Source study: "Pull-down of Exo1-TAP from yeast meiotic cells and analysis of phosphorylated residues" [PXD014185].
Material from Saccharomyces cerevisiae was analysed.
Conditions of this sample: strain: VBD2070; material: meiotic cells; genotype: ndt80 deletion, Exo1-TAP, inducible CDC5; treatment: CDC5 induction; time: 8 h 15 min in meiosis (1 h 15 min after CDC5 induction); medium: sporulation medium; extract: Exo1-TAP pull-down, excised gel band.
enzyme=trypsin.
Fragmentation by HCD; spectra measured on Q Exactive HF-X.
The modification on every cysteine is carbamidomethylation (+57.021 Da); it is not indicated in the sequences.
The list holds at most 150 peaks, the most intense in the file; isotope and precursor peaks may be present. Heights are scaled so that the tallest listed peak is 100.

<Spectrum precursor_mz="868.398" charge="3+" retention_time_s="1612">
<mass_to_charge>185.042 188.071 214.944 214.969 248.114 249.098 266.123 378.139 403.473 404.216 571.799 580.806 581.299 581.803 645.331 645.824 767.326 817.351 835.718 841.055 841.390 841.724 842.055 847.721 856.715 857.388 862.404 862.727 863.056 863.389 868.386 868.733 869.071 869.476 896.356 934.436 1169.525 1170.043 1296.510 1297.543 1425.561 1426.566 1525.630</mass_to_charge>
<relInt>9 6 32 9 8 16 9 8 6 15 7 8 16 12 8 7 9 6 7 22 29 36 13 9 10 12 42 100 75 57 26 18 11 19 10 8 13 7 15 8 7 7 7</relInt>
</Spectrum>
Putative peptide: QHEAEKEVKVEGEDVEM(+15.99)TDEGAK (0.90)
PTMs: oxidation on M17 | Elemental formula: C106H171N29O45S | Monoisotopic mass: 2602.1705 Da | Share of listed intensity explained: 63% | Cleavages seen: 6 of 22 | From protein: Cell division control protein 48 (CDC48, P25694) | Residues: 718-740 | Organism: Saccharomyces cerevisiae | Neutral mass: 2602.172 Da | Order not shown by the fragments: Q1-H2, E3-V10, G12-V15, M17-D19, E20-K23
Peak identities: 404.22 is y4, 767.33 is y7, 896.36 is y8, 1296.51 is y12, 1425.56 is y13, 1169.53 is y21(2+), 266.12 is b2, 248.11 is b2-18, 249.10 is b2-17, 378.14 is b3-17, 934.44 is b8-17, 580.81 is b10-18(2+), 581.30 is b10-17(2+), 645.33 is b11-18(2+), 645.82 is b11-17(2+), 862.40 is p-18(3+), 862.73 is p-17(3+), 868.39 is p(3+), 581.80 is b10-17(2+) iso1, 863.06 is p-17(3+) iso1, 863.39 is p-17(3+) iso2, 1426.57 is y13 iso1